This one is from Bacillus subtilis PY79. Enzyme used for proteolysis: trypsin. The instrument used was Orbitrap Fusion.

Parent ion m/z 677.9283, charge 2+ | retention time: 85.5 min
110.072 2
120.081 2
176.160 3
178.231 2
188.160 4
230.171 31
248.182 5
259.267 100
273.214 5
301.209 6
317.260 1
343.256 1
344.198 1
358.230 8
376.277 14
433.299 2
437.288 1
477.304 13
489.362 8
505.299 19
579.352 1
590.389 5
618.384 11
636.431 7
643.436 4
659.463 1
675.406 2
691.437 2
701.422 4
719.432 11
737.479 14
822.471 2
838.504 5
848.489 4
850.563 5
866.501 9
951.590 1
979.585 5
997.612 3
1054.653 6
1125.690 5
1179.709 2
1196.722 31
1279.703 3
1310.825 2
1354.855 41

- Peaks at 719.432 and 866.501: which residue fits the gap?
  Gap of 147.069 observed, consistent with residue mass 147.068 for phenylalanine (F).

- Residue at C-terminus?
  That is lysine (K).

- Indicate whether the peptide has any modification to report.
  Yes, as follows: a TMT 6/10/11-plex tag on the N-terminus and a TMT 6/10/11-plex tag on K8.

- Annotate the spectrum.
  y1 376.277
y2 489.362
y3 636.431
y4 737.479
y5 850.563
y7 1054.653
b1 301.209
b2 358.230
b3 505.299
b4 618.384
b5 719.432
b6 866.501
b7 979.585
b5-H2O 701.422
b6-H2O 848.489
a1 273.214
a3 477.304
a4 590.389
a5 691.437
a6 838.504
a7 951.590
parent 1354.855
Imm-F 120.081
tag ion 230.171

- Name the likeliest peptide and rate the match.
  * [TMT6plex]-AGFITFLK[TMT6plex] | 99%